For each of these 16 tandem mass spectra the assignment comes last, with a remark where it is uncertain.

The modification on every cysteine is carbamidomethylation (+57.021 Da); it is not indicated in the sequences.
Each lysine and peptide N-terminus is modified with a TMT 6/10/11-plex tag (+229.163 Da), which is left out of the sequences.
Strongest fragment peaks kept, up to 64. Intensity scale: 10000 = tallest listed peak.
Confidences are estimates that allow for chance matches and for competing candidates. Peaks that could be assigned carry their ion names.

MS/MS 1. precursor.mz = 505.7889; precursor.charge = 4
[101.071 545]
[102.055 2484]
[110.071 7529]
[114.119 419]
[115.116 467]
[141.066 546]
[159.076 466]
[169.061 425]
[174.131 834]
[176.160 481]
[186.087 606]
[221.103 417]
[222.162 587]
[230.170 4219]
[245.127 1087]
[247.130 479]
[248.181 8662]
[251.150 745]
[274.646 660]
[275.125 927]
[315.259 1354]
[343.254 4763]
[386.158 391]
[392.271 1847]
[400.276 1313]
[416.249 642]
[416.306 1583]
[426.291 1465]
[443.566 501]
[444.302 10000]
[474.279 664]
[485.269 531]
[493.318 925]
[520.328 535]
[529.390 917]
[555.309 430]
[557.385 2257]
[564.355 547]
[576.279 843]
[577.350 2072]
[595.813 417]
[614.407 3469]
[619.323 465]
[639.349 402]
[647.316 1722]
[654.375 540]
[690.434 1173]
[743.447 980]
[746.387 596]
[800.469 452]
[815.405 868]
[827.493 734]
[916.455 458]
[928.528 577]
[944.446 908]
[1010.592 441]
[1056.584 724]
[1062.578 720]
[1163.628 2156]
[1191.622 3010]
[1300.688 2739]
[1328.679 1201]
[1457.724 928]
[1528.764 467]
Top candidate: no confident match

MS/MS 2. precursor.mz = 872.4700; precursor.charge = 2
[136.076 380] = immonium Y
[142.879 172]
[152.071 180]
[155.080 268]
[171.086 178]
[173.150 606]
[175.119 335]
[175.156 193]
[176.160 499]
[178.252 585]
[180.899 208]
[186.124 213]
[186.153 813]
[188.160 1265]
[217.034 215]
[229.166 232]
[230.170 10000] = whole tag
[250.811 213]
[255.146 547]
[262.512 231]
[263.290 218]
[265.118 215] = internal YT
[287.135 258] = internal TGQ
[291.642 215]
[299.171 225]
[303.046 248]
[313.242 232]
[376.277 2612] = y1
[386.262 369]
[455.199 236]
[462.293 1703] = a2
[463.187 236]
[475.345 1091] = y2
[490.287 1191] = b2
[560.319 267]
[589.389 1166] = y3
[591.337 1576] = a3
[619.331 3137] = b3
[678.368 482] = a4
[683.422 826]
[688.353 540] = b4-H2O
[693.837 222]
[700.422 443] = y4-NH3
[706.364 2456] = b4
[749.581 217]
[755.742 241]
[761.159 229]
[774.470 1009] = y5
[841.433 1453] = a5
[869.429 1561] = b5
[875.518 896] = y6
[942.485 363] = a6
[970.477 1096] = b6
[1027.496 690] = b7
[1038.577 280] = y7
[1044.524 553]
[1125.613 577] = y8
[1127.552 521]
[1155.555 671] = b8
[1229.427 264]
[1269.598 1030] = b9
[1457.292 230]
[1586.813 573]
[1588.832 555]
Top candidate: PYESYTGQNVK
Estimated confidence: confident
Next best: nothing close
PTMs: only the fixed ones

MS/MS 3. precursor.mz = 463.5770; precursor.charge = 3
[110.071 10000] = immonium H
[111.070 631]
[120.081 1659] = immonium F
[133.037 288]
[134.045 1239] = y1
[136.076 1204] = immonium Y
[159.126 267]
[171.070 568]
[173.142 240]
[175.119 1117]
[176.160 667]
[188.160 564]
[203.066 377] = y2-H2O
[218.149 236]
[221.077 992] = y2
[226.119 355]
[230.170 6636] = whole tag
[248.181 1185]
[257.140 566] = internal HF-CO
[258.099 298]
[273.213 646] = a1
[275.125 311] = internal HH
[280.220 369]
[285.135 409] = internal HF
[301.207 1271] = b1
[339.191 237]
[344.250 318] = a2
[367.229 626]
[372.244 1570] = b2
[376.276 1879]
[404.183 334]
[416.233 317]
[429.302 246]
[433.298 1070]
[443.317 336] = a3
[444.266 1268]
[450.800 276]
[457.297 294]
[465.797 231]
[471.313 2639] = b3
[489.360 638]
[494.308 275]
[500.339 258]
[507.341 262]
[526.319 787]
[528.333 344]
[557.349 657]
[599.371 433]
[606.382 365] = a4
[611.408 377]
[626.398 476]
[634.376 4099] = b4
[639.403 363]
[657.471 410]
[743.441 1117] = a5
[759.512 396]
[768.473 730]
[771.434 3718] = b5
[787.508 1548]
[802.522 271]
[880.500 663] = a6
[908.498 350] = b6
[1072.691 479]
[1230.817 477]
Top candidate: AAVYHHFISD
Estimated confidence: confident
Next best: nothing close
PTMs: only the fixed ones

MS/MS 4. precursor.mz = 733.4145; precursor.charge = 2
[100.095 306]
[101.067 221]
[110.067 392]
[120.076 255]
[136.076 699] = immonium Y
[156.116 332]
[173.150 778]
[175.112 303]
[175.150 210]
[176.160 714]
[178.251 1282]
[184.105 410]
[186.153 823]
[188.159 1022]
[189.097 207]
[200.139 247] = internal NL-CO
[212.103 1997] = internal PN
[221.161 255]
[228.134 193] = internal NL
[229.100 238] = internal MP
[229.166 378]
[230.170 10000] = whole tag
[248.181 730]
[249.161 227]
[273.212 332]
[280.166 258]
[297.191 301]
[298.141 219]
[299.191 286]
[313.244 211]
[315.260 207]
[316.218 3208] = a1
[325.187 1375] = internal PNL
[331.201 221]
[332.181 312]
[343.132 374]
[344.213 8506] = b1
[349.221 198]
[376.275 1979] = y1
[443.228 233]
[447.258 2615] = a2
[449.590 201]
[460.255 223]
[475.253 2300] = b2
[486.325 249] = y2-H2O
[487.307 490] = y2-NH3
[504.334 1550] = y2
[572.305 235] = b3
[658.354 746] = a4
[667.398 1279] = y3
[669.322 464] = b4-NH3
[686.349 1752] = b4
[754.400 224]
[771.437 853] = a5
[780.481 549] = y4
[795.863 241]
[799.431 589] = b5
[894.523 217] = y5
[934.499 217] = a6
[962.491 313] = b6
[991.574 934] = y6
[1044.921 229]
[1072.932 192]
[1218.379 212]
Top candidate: NMPNLYQK
Estimated confidence: confident
Next best: nothing close
PTMs: only the fixed ones

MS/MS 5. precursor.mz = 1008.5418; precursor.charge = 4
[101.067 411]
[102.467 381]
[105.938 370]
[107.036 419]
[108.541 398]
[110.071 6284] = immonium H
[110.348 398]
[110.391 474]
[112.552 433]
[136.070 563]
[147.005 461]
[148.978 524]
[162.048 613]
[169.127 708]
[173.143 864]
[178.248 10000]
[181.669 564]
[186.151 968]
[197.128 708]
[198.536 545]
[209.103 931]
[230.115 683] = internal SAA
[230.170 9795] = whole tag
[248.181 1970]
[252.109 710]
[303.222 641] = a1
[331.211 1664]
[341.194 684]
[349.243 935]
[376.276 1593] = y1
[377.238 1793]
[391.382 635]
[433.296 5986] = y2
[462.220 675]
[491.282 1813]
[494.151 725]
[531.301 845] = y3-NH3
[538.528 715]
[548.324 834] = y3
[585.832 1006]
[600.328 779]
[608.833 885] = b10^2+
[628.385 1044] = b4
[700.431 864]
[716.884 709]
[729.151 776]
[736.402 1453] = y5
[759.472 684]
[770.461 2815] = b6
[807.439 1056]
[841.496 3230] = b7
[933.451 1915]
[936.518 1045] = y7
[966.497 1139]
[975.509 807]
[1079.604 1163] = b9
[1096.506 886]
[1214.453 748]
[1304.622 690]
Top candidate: TPLSAAAHTHPVYCVNVVGTQNAHNLITVSTDGK
Estimated confidence: probable
Next best: nothing close
PTMs: only the fixed ones

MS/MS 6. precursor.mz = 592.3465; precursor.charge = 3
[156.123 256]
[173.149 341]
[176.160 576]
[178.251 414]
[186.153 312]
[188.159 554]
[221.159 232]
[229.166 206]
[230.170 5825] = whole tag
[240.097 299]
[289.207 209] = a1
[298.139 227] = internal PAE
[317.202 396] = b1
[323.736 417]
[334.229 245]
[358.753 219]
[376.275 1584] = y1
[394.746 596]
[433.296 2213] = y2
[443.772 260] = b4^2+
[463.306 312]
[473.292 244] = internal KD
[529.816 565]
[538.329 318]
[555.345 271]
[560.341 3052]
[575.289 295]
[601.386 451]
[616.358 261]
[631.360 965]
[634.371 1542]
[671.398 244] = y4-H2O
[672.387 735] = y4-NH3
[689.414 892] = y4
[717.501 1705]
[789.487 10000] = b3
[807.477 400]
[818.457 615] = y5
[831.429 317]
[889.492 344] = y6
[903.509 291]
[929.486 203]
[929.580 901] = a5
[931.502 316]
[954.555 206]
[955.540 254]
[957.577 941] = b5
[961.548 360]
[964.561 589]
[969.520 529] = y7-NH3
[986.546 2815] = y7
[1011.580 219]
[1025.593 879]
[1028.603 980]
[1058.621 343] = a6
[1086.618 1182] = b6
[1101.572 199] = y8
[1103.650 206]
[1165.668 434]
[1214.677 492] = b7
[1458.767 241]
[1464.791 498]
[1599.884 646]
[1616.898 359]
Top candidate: SKDPAEQQGK
Estimated confidence: confident
Next best: nothing close
PTMs: only the fixed ones

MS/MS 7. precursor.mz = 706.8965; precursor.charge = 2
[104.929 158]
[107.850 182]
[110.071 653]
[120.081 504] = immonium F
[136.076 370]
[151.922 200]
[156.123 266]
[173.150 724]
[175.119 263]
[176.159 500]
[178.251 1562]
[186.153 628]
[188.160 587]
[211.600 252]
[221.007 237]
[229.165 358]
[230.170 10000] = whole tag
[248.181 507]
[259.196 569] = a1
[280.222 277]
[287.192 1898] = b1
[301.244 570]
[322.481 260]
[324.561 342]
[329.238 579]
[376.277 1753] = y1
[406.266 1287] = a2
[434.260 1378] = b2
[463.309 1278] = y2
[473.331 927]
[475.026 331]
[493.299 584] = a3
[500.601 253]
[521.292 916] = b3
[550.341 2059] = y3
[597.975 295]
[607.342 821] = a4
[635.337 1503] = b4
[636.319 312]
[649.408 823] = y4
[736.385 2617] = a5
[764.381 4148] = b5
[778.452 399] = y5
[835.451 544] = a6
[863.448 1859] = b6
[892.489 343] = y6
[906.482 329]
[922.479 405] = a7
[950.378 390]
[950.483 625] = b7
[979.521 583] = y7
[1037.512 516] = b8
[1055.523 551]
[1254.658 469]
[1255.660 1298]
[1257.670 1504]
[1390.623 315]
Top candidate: GFSNEVSSK
Estimated confidence: probable
Next best: nothing close
PTMs: only the fixed ones

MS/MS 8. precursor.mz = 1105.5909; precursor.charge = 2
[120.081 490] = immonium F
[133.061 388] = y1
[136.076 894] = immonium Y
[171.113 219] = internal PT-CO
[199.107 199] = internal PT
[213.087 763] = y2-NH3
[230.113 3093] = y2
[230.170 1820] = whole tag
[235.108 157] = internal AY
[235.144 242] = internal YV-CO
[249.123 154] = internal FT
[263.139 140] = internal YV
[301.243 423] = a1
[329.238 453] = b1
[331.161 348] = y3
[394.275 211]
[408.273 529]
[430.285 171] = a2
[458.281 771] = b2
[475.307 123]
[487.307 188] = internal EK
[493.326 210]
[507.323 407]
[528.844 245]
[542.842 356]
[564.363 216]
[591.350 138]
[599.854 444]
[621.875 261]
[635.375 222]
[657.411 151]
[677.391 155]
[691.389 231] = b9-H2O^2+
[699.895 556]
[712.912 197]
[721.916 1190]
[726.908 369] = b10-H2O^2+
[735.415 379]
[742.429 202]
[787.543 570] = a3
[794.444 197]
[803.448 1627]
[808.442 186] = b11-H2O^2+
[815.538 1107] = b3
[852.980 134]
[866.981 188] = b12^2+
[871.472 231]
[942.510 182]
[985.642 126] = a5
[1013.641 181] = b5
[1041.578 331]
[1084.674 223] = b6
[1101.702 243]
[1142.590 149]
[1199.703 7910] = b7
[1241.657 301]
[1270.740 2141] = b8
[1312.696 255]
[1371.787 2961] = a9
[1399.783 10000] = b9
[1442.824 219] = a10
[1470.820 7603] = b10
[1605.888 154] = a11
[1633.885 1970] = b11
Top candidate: VEKPTADAEAYVFTPN
Estimated confidence: confident
Next best: nothing close
PTMs: only the fixed ones

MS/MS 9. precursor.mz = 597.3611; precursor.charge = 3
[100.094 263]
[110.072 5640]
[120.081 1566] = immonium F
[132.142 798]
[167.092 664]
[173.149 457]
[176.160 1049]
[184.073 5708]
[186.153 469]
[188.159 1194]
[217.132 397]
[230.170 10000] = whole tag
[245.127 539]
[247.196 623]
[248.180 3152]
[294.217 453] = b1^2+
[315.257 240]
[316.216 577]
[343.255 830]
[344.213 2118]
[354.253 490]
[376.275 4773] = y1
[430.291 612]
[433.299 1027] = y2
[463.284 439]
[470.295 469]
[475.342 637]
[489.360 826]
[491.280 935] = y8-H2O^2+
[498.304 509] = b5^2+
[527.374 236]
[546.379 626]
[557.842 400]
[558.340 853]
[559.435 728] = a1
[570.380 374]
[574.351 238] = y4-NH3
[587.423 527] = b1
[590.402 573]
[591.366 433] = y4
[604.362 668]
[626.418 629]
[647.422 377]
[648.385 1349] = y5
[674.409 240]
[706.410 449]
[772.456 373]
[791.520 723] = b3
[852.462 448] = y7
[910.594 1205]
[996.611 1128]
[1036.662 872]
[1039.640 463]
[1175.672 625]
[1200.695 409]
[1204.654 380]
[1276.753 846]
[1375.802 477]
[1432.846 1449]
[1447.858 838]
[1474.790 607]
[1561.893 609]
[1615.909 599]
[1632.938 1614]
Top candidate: KFGFGFGGTGK
Estimated confidence: probable
Next best: nothing close
PTMs: only the fixed ones

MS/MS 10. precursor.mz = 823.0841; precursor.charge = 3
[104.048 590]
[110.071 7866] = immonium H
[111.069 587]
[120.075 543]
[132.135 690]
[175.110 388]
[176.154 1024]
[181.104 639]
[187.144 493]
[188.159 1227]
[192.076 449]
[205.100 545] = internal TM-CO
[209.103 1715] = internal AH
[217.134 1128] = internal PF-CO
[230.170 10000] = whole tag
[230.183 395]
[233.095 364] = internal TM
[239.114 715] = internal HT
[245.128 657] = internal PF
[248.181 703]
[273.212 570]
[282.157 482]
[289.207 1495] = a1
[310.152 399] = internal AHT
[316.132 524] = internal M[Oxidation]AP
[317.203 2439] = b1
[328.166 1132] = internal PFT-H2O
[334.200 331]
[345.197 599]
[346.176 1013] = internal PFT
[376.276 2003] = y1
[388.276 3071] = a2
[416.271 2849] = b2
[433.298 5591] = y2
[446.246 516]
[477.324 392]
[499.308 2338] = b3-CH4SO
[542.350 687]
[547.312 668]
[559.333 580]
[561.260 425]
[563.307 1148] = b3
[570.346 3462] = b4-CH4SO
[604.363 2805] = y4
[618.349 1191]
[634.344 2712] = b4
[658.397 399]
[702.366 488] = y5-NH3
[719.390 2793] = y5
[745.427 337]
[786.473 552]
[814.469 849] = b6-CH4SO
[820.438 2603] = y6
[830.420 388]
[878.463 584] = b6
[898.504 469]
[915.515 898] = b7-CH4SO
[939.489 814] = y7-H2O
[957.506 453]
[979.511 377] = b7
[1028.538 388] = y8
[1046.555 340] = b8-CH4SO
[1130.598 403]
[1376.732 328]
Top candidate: SVM[Oxidation]APFTMTIDAHTN[Deamidated]GNGK
Estimated confidence: likely
Next best: SVM[Oxidation]APFTMTIDAHTNGN[Deamidated]GK (unlikely)

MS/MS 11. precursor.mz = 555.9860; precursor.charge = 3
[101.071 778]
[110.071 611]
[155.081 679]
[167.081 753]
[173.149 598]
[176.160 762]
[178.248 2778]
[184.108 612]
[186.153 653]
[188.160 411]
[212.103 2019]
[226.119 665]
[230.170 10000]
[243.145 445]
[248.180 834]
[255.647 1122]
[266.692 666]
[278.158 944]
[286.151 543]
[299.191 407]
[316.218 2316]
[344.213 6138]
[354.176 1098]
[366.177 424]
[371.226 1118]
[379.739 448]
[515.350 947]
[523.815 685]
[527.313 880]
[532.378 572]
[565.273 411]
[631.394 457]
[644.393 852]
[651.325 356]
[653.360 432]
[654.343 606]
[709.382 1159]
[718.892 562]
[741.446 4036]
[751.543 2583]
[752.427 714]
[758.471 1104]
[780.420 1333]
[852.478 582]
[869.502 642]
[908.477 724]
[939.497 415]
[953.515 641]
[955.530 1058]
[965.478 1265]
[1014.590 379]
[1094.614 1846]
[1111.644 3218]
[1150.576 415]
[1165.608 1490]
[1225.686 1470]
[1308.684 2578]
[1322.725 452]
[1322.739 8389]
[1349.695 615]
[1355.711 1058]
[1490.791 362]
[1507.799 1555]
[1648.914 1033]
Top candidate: unknown

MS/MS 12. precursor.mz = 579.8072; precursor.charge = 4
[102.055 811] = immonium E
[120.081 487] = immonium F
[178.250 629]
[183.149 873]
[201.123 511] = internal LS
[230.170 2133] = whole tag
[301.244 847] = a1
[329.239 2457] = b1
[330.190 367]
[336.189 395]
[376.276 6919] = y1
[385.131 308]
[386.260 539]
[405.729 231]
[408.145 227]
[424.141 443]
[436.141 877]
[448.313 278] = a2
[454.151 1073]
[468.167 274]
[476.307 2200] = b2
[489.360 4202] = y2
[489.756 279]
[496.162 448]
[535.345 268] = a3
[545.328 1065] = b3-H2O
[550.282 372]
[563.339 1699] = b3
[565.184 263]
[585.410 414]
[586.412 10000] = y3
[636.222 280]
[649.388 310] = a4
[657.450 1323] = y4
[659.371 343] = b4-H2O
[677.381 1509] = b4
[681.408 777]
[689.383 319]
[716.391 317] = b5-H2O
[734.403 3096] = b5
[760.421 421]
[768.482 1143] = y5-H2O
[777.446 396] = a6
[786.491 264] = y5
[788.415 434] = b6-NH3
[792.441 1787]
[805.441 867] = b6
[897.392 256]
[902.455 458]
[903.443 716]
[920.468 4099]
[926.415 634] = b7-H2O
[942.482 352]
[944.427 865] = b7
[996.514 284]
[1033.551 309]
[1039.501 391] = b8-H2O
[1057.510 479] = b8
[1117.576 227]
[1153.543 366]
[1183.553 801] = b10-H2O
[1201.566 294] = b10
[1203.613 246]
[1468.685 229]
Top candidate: VFSNGADLSGVTEEAPLK plus an aluminium ion in place of three protons (+23.958 Da), site not determined
Estimated confidence: probable
Next best: nothing close

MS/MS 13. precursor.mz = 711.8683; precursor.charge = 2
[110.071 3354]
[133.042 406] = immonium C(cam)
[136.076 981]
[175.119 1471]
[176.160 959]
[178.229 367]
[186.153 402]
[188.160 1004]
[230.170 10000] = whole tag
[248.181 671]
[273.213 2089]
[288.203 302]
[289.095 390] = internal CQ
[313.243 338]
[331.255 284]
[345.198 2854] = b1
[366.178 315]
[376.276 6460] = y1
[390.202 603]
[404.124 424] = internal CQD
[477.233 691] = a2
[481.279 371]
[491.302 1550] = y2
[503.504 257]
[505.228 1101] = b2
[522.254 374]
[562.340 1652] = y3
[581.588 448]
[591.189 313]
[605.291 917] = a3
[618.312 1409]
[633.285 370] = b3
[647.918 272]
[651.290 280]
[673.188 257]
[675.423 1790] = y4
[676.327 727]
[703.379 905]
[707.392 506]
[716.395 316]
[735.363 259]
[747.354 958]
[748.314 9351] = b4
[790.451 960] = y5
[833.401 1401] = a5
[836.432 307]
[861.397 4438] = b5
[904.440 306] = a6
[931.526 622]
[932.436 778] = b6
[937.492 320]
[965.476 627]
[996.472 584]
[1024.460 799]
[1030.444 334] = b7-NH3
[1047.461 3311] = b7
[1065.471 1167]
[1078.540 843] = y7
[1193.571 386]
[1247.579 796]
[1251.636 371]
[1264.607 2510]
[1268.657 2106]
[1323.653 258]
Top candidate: DCQDIAN[Deamidated]K
Estimated confidence: confident
Next best: nothing close
PTMs: deamidation on N7

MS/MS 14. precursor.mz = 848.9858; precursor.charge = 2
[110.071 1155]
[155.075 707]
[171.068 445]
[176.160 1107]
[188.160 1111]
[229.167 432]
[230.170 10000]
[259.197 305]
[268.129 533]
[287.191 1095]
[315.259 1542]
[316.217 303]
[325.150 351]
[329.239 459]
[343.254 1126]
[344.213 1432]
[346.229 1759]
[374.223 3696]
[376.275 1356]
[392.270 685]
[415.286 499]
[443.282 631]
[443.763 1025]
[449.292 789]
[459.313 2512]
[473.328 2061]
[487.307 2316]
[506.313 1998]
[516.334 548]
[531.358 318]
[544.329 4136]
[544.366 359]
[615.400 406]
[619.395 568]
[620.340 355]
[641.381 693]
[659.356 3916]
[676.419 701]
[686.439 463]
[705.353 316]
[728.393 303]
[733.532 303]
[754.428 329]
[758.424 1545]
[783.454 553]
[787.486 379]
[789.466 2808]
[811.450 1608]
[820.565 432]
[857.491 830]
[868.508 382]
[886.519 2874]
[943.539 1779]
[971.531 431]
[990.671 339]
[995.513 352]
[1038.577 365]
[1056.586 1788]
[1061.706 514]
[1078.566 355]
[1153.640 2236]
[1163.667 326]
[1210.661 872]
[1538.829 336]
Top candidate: unassigned

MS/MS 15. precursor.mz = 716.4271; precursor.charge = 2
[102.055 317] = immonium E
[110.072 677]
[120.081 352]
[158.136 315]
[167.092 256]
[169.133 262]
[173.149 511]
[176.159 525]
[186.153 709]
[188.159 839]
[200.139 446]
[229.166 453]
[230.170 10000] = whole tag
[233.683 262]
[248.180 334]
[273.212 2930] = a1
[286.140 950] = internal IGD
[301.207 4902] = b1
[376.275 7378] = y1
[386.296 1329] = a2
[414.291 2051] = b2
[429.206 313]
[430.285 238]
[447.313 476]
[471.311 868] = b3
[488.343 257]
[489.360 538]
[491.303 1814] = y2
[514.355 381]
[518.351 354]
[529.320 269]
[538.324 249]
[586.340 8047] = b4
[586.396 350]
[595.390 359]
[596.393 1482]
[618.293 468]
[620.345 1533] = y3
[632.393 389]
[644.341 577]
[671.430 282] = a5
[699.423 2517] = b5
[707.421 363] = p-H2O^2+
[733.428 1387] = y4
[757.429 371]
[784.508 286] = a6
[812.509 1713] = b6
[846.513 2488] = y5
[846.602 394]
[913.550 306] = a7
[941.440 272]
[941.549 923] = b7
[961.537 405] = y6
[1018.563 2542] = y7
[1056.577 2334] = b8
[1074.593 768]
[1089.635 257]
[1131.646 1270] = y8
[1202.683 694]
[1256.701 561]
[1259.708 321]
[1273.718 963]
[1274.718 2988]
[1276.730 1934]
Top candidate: AIGDILEDK
Estimated confidence: confident
Next best: nothing close
PTMs: only the fixed ones

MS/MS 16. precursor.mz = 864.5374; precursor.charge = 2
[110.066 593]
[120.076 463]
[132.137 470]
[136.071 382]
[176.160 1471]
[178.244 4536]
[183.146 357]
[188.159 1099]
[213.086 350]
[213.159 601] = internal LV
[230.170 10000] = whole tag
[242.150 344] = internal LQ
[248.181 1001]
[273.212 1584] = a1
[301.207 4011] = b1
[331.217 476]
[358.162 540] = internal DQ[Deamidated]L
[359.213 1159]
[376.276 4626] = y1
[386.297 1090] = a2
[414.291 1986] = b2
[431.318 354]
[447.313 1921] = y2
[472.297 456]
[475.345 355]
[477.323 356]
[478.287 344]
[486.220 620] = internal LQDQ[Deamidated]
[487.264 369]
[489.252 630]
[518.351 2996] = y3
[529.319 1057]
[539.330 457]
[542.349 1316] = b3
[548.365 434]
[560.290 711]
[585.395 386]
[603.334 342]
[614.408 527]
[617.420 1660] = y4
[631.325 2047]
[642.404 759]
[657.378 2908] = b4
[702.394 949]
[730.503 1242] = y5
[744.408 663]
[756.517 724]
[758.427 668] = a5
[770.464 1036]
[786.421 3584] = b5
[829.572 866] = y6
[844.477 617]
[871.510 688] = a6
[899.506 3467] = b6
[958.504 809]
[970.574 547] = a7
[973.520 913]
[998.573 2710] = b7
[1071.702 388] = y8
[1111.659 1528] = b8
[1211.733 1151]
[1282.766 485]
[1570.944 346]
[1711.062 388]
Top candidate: ALQDQ[Deamidated]LVLVAAK
Estimated confidence: confident
Next best: nothing close
PTMs: deamidation on Q5

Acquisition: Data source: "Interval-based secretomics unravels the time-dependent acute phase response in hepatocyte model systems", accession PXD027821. Material from Homo sapiens was analysed. Enzyme used for proteolysis: trypsin. Instrument: Q Exactive.